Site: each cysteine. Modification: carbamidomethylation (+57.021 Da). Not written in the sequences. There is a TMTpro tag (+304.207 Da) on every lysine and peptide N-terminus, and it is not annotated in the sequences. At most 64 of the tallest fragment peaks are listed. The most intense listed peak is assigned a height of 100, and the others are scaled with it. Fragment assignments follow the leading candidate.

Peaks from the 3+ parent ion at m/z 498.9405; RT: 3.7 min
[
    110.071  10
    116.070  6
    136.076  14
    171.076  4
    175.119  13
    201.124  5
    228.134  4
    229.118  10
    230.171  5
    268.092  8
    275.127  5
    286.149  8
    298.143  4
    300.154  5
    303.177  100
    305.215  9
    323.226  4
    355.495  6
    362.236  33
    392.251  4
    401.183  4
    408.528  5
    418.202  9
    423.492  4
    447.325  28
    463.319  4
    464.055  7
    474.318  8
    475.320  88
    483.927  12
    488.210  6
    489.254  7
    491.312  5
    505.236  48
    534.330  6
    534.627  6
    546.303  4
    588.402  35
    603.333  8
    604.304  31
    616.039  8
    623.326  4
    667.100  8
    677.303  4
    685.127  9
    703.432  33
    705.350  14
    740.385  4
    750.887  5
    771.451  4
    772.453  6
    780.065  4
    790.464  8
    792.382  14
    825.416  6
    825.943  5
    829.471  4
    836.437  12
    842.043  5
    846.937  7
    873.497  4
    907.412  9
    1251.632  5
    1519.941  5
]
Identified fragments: y1 (175.119), y2 (303.177), y3 (418.202), y4 (505.236), y5 (604.304), y6 (705.350), y7 (792.382), y8 (907.412), b1 (362.236), b2 (475.320), b3 (588.402), b4 (703.432), b5 (790.464), y2-NH3 (286.149), y3-NH3 (401.183), y4-NH3 (488.210), b5-H2O (772.453), b6-H2O (873.497), a2 (447.325), int. TV (201.124), int. ID (229.118), intact tag (305.215)
Putative peptide: GIIDSTVSDQR
Estimated probability: 0.99
Modified residues: only the fixed ones
Formula: C56[13C]7H108N16[15N]2O23
Monoisotopic mass: 1493.8010 Da
Cleavages seen: 10 of 10
Source protein: Plasma membrane calcium-transporting ATPase 1 (ATP2B1, P20020)

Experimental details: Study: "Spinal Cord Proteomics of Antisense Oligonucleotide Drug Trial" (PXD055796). Sample source (organism): Homo sapiens. Sample details: run type: fraction series; material: spinal cord tissue; extract: high-pH reversed-phase peptide fraction; fraction: 62. The protease here was trypsin. Spectra were acquired by HCD fragmentation; the instrument was Orbitrap Astral.